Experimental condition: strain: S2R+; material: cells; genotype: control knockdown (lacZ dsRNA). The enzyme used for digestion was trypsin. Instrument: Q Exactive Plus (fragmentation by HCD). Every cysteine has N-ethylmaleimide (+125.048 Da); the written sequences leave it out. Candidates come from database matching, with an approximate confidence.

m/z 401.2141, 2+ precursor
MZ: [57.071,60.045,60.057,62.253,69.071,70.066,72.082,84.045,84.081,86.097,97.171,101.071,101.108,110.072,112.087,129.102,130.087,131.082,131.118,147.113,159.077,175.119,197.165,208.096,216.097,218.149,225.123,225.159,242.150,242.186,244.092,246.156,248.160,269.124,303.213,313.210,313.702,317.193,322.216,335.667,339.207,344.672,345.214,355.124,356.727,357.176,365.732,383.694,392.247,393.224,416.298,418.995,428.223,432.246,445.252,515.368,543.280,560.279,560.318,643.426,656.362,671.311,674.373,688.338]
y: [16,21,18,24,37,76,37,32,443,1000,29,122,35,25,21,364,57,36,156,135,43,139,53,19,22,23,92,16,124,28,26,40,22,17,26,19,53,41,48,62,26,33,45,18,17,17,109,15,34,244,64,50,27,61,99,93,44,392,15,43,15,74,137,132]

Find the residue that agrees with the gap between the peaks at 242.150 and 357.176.
gap=115.026; residue=aspartate (D); residue mass=115.027

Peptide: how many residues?
Its length is 7 residues.

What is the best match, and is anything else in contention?
IQDQAAR
ID confidence: 0.99

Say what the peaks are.
84.045 immonium Q-NH3 | 86.097 immonium L/I | 101.071 immonium Q | 112.087 immonium R-NH3 | 175.119 y1 | 216.097 QD-CO internal | 225.123 b2-NH3 | 242.150 b2 | 244.092 QD internal | 246.156 y2 | 317.193 y3 | 335.667 y6-H2O²⁺ | 344.672 y6²⁺ | 357.176 b3 | 428.223 y4-NH3 | 445.252 y4 | 560.279 y5 | 671.311 y6-NH3 | 688.338 y6

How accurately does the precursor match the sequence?
m/z (calc) = 401.2143; error = -0.5 ppm.

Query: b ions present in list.
b2 and b3.

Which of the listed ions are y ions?
y1, y2, y3, y4, y5 and y6.

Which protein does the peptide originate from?
C11.1, isoform A (c11.1, Q9W350), residues 299 to 305.